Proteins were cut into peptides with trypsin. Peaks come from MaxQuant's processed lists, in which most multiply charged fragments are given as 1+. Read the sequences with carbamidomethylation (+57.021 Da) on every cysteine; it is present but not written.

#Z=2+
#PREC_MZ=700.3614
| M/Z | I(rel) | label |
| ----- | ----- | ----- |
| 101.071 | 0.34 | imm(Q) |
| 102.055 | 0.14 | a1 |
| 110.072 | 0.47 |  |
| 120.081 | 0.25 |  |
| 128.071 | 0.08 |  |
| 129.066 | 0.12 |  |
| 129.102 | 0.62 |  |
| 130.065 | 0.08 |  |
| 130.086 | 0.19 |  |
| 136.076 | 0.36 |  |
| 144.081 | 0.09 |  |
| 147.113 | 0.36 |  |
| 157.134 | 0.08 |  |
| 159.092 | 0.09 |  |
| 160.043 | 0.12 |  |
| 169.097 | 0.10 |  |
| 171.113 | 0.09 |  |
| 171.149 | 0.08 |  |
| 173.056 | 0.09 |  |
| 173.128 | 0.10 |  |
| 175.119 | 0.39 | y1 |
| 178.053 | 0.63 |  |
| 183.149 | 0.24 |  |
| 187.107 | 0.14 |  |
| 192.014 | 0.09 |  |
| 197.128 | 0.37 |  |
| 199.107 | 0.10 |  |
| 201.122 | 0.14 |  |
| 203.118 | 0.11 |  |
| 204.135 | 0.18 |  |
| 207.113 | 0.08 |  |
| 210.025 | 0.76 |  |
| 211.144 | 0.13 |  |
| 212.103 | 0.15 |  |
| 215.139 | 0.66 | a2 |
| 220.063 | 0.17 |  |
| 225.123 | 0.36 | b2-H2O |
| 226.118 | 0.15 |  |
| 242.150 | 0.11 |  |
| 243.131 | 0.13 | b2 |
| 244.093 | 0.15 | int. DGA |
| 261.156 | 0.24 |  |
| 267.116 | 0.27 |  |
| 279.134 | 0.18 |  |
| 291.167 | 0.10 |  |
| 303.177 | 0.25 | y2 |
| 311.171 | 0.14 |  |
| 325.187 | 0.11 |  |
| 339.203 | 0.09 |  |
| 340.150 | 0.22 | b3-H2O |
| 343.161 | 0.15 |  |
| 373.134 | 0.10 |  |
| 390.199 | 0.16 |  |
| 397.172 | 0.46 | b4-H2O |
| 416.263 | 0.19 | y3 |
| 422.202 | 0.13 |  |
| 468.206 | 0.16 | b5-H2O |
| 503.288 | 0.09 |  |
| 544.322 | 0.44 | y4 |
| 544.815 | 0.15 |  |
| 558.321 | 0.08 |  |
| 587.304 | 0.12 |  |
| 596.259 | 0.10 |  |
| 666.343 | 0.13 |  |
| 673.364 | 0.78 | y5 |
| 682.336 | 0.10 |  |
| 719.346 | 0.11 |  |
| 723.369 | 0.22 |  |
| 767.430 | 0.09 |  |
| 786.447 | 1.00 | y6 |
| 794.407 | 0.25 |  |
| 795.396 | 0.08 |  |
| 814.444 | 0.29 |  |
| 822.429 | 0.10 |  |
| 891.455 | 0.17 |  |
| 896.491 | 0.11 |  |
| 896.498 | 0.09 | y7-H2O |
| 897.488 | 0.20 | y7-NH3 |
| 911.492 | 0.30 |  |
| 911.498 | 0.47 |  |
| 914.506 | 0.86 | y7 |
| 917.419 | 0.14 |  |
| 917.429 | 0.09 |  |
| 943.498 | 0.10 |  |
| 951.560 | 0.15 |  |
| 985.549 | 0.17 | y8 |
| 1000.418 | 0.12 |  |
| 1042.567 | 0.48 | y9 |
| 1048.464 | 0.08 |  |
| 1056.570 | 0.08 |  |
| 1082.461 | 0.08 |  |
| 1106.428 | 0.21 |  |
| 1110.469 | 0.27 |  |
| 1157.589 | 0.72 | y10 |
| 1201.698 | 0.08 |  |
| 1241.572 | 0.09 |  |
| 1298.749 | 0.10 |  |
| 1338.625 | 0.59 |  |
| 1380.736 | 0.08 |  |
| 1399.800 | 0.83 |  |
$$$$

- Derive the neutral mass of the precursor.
  1398.708 Da, found by subtracting 1.00728 from the m/z and multiplying the difference by 2.

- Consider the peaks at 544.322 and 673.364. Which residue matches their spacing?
  The distance between the peaks is 129.042, which fits the residue mass of glutamate (E), 129.043.

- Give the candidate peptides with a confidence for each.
  1) ELDGAQLEQLQR (confidence 0.99)